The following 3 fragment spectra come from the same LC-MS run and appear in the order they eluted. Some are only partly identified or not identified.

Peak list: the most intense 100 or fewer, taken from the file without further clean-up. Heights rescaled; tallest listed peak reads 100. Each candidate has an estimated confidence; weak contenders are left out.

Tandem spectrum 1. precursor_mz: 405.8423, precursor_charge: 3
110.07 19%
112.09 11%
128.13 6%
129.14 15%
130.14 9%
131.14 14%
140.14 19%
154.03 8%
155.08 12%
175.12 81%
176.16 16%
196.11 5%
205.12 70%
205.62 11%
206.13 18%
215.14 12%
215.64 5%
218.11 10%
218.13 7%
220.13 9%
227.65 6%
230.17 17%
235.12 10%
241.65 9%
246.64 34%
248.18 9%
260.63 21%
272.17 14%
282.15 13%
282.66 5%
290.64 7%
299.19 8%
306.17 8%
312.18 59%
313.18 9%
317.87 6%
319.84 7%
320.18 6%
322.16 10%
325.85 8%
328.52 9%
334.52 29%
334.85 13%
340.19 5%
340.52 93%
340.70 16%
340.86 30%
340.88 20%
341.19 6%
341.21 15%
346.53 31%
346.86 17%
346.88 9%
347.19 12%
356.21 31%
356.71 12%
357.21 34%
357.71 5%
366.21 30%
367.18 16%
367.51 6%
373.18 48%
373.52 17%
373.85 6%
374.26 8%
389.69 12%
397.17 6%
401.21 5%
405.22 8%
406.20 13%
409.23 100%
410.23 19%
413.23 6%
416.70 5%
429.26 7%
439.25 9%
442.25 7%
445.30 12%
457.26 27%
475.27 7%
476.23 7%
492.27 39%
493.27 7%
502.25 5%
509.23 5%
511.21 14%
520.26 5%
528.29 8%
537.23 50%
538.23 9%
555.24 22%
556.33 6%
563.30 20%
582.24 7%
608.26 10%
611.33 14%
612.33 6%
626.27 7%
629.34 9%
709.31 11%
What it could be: {"(+229.16)-S(+79.97)GTAT(+79.97)PHR": "almost certain"}
Calculated monoisotopic mass: 1214.5049 Da
Precursor mass error: +0.1 ppm
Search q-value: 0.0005
Observed mass: 1214.505 Da
Assigned peaks:
| m/z | ion |
|---|---|
| 409.23 | y3 |
| 175.12 | y1 |
| 205.12 | y3(2+) |
| 312.18 | y2 |
| 537.23 | b3-H2O |
| 373.18 | parent-H3PO4(3+) |
| 492.27 | y4-H3PO4 |
| 246.64 | y4-H3PO4(2+) |
| 356.21 | b2-H3PO4 |
| 457.26 | b3-H3PO4 |
| 555.24 | b3 |
| 563.30 | y5-H3PO4 |
| 410.23 | y3 M+1 |
| 110.07 | imm. H |
| 373.52 | parent-H3PO4(3+) M+1 |
| 230.17 | intact tag |
| 129.14 | reporter |
| 131.14 | reporter |
| 282.15 | y5-H3PO4(2+) |
| 205.62 | y3(2+) M+1 |
| 709.31 | b5-H3PO4 |
| 112.09 | imm. R-NH3 |
| 608.26 | b4-H2O |
| 235.12 | int(PH) |
| 130.14 | reporter |
| 538.23 | b3-H2O M+1 |
| 313.18 | y2 M+1 |
| 528.29 | b4-H3PO4 |
| 493.27 | y4-H3PO4 M+1 |
| 626.27 | b4 |
| 128.13 | reporter |
| 397.17 | b1 |
| 373.85 | parent-H3PO4(3+) M+2 |
| 282.66 | y5-H3PO4(2+) M+1 |

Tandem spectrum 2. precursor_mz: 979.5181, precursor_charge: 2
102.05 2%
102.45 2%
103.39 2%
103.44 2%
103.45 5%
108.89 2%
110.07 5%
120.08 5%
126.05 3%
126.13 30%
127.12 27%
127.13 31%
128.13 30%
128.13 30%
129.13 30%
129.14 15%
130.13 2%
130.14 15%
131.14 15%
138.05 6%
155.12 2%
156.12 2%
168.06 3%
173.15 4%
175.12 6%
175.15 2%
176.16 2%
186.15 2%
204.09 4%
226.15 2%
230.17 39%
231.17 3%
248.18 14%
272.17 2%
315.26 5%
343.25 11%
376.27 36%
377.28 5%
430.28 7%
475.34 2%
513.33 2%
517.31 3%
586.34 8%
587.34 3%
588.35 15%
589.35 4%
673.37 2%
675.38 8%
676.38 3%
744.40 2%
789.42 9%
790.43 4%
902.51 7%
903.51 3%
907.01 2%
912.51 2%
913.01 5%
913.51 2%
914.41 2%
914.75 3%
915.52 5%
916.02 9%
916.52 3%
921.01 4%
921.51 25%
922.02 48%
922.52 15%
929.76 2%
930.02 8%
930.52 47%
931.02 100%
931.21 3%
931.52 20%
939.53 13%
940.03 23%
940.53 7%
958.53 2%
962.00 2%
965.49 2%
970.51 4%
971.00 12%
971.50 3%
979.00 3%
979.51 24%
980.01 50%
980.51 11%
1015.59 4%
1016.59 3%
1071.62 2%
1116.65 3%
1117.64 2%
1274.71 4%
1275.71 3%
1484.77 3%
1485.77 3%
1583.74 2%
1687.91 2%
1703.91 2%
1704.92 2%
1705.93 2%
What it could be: {"(+229.16)-LSSS(+79.97)SATLLNSPDK(+229.16)": "highly likely"}
Calculated monoisotopic mass: 1957.0175 Da
Precursor mass error: +2.1 ppm
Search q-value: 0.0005
Observed mass: 1957.022 Da
Assigned peaks:
| m/z | ion |
|---|---|
| 931.02 | parent-H3PO4(2+) M+1 |
| 980.01 | parent(2+) M+1 |
| 930.52 | parent-H3PO4(2+) |
| 230.17 | intact tag |
| 376.27 | y1 |
| 127.13 | reporter |
| 129.13 | reporter |
| 128.13 | reporter |
| 128.13 | reporter |
| 126.13 | reporter |
| 127.12 | reporter |
| 979.51 | parent(2+) |
| 931.52 | parent-H3PO4(2+) M+2 |
| 130.14 | reporter |
| 129.14 | reporter |
| 588.35 | y3 |
| 131.14 | reporter |
| 971.00 | parent-NH3(2+) |
| 343.25 | b1 |
| 980.51 | parent(2+) M+2 |
| 789.42 | y5 |
| 586.34 | b4-H3PO4 |
| 675.38 | y4 |
| 430.28 | b2 |
| 902.51 | y6 |
| 315.26 | a1 |
| 377.28 | y1 M+1 |
| 1274.71 | y10 |
| 589.35 | y3 M+1 |
| 970.51 | parent-H2O(2+) |
| 1015.59 | y7 |
| 790.43 | y5 M+1 |
| 971.50 | parent-NH3(2+) M+1 |
| 231.17 | intact tag M+1 |
| 903.51 | y6 M+1 |
| 517.31 | b3 |
| 1484.77 | b13-H3PO4 |
| 1485.77 | b13-H3PO4 M+1 |
| 1275.71 | y10 M+1 |
| 1016.59 | y7 M+1 |
| 587.34 | b4-H3PO4 M+1 |
| 676.38 | y4 M+1 |
| 1116.65 | y8 |
| 673.37 | b5-H3PO4 |
| 958.53 | b8-H3PO4 |
| 1117.64 | y8 M+1 |
| 130.13 | reporter |
| 744.40 | b6-H3PO4 |
| 1071.62 | b9-H3PO4 |

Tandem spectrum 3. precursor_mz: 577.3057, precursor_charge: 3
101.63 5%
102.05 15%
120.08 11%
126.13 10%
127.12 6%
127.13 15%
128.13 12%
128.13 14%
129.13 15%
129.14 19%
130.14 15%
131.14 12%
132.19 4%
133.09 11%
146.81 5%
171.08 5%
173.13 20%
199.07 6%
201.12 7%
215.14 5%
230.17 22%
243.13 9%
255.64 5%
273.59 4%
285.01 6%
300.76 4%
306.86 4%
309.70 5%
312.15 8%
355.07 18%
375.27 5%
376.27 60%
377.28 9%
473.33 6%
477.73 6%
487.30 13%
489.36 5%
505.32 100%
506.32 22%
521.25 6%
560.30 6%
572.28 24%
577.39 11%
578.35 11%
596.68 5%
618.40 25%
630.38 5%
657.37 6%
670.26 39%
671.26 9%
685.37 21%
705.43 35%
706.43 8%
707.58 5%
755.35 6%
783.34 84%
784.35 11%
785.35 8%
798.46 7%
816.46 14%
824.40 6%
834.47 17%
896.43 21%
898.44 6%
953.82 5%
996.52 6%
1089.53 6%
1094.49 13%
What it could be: {"(+229.16)-SAS(+79.97)DILESLEK(+229.16)": "more likely than not", "(+229.16)-S(+79.97)ASDILESLEK(+229.16)": "less likely"}
These differ only in where the modification sits.
Observed mass: 1728.895 Da
Assigned peaks for the first candidate:
| m/z | ion |
|---|---|
| 505.32 | y2 |
| 783.34 | b5 |
| 376.27 | y1 |
| 670.26 | b4 |
| 705.43 | y4 |
| 618.40 | y3 |
| 572.28 | b4-H3PO4 |
| 506.32 | y2 M+1 |
| 230.17 | intact tag |
| 685.37 | b5-H3PO4 |
| 896.43 | b6 |
| 173.13 | int(SL-CO) |
| 129.14 | reporter |
| 834.47 | y5 |
| 130.14 | reporter |
| 129.13 | reporter |
| 102.05 | imm. E |
| 127.13 | reporter |
| 816.46 | y5-H2O |
| 128.13 | reporter |
| 1094.49 | b8-H2O |
| 487.30 | y2-H2O |
| 128.13 | reporter |
| 131.14 | reporter |
| 784.35 | b5 M+1 |
| 126.13 | reporter |
| 671.26 | b4 M+1 |
| 377.28 | y1 M+1 |
| 243.13 | int(LE) |
| 706.43 | y4 M+1 |
| 785.35 | b5 M+2 |
| 201.12 | int(SL) |
| 798.46 | b6-H3PO4 |
| 127.12 | reporter |
| 755.35 | a5 |
| 309.70 | y3(2+) |
| 215.14 | int(LE-CO) |

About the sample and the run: The sample was taken from Danio rerio. Liver lysis in 8 M urea, trypsin digestion, TMT labelling and pooling, high-pH reverse-phase fractionation into 6 fractions, IMAC phosphopeptide enrichment; nanoLC (EASY-nLC 1000) Q Exactive Plus DDA, HCD. The sample: material: liver; extract: IMAC phosphopeptide enrichment; tmt mix: wild type and elovl6 knockout livers. Digest: trypsin. Instrument: Q Exactive Plus; fragmentation: HCD.